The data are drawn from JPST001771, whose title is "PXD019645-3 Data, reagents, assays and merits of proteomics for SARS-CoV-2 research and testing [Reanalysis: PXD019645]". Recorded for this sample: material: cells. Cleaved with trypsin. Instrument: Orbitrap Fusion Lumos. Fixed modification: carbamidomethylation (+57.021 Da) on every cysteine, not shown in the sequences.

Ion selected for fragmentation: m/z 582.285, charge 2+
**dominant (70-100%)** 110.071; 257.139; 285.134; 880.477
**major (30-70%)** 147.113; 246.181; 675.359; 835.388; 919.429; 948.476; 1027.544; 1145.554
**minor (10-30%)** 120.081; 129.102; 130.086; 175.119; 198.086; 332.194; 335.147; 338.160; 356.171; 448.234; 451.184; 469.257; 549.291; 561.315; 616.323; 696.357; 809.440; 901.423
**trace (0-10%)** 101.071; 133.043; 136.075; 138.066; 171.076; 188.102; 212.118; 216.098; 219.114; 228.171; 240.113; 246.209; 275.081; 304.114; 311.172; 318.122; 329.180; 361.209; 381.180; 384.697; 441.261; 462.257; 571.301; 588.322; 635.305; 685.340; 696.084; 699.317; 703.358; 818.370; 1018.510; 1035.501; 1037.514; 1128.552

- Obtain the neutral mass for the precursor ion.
  The calculation (m/z − 1.00728) × 2 returns 1162.555 Da.

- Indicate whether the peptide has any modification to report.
  The answer is no.

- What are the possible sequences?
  {"QSICNLLCR": 0.99}

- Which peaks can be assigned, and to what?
  101.071 = a1; 133.043 = imm. C(cam); 175.119 = y1; 188.102 = a2; 198.086 = b2-H2O; 216.098 = b2; 311.172 = b3-H2O; 318.122 = y2-NH3; 329.180 = b3; 335.147 = y2; 448.234 = y3; 561.315 = y4; 675.359 = y5; 699.317 = b6-NH3; 818.370 = y6-NH3; 835.388 = y6; 948.476 = y7; 1035.501 = y8

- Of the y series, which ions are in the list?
  y1, y2, y3, y4, y5, y6, y7 and y8.

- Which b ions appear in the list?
  b2 and b3.